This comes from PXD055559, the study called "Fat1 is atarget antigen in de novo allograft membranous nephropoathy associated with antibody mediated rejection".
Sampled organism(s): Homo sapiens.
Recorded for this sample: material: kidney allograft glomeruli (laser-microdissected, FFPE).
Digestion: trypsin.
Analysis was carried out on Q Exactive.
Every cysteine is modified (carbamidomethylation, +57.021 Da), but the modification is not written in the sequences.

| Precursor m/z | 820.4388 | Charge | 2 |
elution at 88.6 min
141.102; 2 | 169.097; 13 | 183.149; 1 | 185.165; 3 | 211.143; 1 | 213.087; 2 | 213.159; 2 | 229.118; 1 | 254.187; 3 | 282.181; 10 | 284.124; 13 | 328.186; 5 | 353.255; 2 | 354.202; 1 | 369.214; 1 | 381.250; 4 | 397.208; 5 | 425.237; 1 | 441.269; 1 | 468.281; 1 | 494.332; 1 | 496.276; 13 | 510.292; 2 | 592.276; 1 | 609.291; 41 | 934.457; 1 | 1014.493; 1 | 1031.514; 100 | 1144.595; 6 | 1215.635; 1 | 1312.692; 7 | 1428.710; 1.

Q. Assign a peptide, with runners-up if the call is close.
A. {"VLDPAIPIPDPYSSR": "near certain, 99%"}

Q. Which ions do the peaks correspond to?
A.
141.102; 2 internal-PA-CO | 169.097; 13 internal-PA | 183.149; 1 internal-IP-CO | 185.165; 3 a2 | 211.143; 1 internal-IP | 213.087; 2 internal-DP | 213.159; 2 b2 | 229.118; 1 internal-LD | 254.187; 3 ? | 282.181; 10 internal-PAI | 284.124; 13 internal-DPA | 328.186; 5 b3 | 353.255; 2 ? | 354.202; 1 ? | 369.214; 1 ? | 381.250; 4 ? | 397.208; 5 internal-LDPA | 425.237; 1 b4 | 441.269; 1 ? | 468.281; 1 a5 | 494.332; 1 ? | 496.276; 13 b5 | 510.292; 2 ? | 592.276; 1 y5-NH3 | 609.291; 41 y5 | 934.457; 1 y8 | 1014.493; 1 y9-NH3 | 1031.514; 100 y9 | 1144.595; 6 y10 | 1215.635; 1 y11 | 1312.692; 7 y12 | 1428.710; 1 ?.

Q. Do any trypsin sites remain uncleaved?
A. No site was missed.

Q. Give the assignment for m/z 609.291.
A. mz=609.291; ion=y5; description=the last 5 residues (PYSSR), charge 1+